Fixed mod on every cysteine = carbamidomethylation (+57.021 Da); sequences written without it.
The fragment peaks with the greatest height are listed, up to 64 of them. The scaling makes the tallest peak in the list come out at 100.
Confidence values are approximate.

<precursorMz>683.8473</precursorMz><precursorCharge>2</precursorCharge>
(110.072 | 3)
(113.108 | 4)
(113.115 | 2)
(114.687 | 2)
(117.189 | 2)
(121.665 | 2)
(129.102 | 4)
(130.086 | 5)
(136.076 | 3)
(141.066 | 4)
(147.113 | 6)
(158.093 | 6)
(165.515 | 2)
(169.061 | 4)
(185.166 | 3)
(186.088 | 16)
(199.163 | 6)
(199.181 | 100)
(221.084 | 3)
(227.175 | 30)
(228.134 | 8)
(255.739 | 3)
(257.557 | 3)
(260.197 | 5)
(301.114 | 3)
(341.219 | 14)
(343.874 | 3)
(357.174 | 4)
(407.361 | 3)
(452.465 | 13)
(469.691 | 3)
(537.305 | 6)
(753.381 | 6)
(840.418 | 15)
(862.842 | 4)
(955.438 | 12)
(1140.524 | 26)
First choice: LINADSSENYIK
Posterior probability: 99%
Mods: none
Elemental formula: C59H95N15O22
Calculated mass: 1365.6776 Da
Error: +1.8 ppm
Bond coverage: 8 of 11
From protein: Ankyrin repeat and SOCS box protein 3 (ASB3, Q9Y575)
Observed mass: 1365.680 Da
Residues the ladder does not order: S7-E8, N9-Y10
Peak labels: 199.181 [a2] | 227.175 [b2] | 1140.524 [y10] | 186.088 [int NA] | 840.418 [y7] | 341.219 [b3] | 955.438 [y8] | 228.134 [int IN] | 537.305 [y4] | 147.113 [y1] | 753.381 [y6] | 158.093 [int NA-CO] | 260.197 [y2] | 130.086 [y1-NH3] | 129.102 [y1-H2O] | 301.114 [int NAD] | 136.076 [Y immonium]

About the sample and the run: The sample comes from Homo sapiens. Fragmentation type: HCD.